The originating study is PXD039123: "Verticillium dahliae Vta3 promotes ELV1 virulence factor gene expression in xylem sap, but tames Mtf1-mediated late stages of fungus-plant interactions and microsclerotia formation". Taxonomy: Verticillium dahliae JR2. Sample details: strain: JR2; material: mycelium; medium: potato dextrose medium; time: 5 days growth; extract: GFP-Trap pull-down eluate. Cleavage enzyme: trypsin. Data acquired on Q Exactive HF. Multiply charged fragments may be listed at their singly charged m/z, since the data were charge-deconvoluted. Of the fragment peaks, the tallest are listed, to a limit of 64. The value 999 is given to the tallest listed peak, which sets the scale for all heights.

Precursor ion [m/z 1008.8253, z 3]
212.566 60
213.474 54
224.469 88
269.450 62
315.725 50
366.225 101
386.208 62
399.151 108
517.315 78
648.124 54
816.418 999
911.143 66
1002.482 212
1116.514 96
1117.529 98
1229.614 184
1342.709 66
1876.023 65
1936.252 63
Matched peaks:
517.315 → y5
816.418 → y8 +PSD
1002.482 → y10 +GE
1116.514 → y11 +N
1229.614 → y12 +L
1342.709 → y13 +I
386.208 → y4-H2O
399.151 → internal PEGD
Ranking:
#1 TLTTASTSASYPEGDSLILNGEPSDITGAR, probability 60%